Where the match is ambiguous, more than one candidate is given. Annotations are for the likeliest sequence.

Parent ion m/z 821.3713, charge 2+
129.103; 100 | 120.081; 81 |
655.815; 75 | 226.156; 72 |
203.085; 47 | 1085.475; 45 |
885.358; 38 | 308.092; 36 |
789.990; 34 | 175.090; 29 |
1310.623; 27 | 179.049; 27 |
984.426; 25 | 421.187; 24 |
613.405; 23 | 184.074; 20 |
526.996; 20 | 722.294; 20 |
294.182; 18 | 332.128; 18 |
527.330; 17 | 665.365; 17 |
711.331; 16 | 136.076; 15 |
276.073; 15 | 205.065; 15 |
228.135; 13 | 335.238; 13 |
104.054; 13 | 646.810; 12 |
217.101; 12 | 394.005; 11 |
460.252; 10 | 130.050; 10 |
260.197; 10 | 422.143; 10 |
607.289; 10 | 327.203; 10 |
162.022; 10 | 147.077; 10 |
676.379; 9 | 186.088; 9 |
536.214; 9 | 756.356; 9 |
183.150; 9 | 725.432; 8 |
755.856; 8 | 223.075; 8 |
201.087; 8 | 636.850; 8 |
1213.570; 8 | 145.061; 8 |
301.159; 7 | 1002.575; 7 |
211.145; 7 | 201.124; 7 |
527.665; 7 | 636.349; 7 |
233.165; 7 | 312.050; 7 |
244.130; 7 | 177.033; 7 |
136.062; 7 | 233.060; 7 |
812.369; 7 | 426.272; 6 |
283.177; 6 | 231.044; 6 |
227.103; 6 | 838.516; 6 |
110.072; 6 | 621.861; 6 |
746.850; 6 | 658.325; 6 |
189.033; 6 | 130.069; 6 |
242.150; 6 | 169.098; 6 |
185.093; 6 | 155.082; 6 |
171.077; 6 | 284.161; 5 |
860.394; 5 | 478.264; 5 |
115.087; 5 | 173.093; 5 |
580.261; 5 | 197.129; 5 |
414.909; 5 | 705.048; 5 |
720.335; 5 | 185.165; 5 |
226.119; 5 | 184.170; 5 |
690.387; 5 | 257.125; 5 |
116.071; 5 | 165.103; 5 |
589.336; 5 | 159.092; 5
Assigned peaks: 421.187 [y3]; 536.214 [y4]; 722.294 [y5]; 885.358 [y6]; 984.426 [y7]; 1085.475 [y8]; 1213.570 [y9]; 607.289 [y9^2]; 1310.623 [y10]; 655.815 [y10^2]; 720.335 [y11^2]; 755.856 [y12^2]; 203.085 [b2]; 332.128 [b3]; 658.325 [b6]; 746.850 [b12^2]; 646.810 [y10-18^2]; 711.331 [y11-18^2]; 175.090 [a2]; 812.369 [p-18^2]; 327.203 [int(PKT)]; 426.272 [int(PKTV)]; 589.336 [int(PKTVY)]; 104.054 [imm M]; 136.076 [imm Y]; 159.092 [imm W]; 756.356 [y12^2 13C]
Sequence: MAEPKTVYWDRDM
Probability: 99%
Close rivals: -
Modified residues: none; Chemical formula: C72H108N18O22S2; Precursor mass error: -2.8 ppm; Backbone bonds with an ion: 11 of 12; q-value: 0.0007; Source protein: Beta-2-microglobulin (B2m, P01887); Residues: 107-119; Species: Mus musculus; Neutral mass: 1640.728 Da; Order not shown by the fragments: R11-D12

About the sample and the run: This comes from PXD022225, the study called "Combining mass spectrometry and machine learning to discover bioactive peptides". The biological material was derived from Mus musculus. There was no protease digestion in this experiment. MS/MS fragmentation: HCD.